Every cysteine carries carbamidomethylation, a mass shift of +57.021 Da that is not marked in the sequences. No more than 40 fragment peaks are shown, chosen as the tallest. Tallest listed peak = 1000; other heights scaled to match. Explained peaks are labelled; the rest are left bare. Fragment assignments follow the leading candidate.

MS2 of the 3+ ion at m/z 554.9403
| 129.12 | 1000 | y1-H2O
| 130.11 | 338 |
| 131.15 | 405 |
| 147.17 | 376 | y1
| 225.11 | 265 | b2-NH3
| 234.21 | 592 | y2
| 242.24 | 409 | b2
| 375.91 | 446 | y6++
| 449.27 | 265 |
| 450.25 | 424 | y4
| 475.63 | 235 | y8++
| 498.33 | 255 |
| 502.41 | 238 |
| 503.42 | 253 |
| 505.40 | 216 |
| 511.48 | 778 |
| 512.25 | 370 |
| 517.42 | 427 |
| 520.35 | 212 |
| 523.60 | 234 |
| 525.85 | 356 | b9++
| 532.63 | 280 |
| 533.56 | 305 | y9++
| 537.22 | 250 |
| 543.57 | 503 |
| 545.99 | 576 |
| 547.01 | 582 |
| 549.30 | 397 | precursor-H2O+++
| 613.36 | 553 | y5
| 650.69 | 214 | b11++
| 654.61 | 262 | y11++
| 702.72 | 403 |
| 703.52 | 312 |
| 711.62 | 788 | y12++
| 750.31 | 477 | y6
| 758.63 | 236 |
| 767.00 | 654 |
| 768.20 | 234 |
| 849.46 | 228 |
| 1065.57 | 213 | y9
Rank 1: LQNNKDSLHYSESK, almost certain, 99%
Modified residues: none
Chemical formula: C70H111N21O26
Monoisotopic mass: 1661.8009 Da
Explained intensity: 47%
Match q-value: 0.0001
Source protein: Uncharacterized protein (A0A913XQA7)
Protein positions: 215-228
Neutral mass: 1661.799 Da
Order not fixed by the main ion series: L1-Q2, N4-K5, S7-L8

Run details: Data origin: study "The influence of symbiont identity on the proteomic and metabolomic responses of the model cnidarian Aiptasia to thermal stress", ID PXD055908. Sample organism: Exaiptasia diaphana. Recorded for this sample: material: host tissue fraction (symbionts removed). Cleavage enzyme: trypsin. Fragment spectra were generated by HCD and measured on Orbitrap Fusion Lumos. The fragment scans are low resolution (about ±0.5 m/z).